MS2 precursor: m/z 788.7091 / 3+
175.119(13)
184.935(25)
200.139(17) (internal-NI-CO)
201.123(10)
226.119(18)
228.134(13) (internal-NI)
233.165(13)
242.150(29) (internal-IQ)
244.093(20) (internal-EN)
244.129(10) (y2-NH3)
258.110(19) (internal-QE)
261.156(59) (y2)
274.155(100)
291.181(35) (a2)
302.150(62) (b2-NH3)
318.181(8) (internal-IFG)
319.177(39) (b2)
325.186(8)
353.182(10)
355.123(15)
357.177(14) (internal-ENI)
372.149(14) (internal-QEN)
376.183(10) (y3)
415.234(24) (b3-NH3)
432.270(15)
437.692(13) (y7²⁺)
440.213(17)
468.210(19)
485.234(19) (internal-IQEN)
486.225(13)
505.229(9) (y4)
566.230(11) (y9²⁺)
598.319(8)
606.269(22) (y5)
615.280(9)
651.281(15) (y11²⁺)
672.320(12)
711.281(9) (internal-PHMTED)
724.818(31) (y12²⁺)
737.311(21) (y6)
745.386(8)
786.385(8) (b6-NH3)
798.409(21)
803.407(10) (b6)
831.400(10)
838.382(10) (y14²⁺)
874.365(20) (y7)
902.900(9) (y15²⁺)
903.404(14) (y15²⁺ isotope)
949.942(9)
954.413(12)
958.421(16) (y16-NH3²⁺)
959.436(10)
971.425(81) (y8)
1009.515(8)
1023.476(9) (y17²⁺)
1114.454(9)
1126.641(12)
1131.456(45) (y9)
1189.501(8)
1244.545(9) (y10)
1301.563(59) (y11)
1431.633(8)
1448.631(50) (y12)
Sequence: [Carbamyl]-KFIQENIFGIC[Carbamidomethyl]PHMTEDNK
P(correct): 99%
Modifications: carbamylation on the N-terminus and carbamidomethylation on C11
Calculated mass: 2363.1038 Da
Intensity explained: 67%
Backbone bonds with an ion: 15 of 18
Taxon: Homo sapiens
Neutral mass: 2363.105 Da
Order taken from the database: K1-F2, I3-Q4, N18-K19

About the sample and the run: Source organism: Homo sapiens. Sample conditions: material: high-grade serous ovarian tumour tissue; clinical group: high-grade serous ovarian cancer. The digestion used trypsin. Fragmentation was carried out by HCD.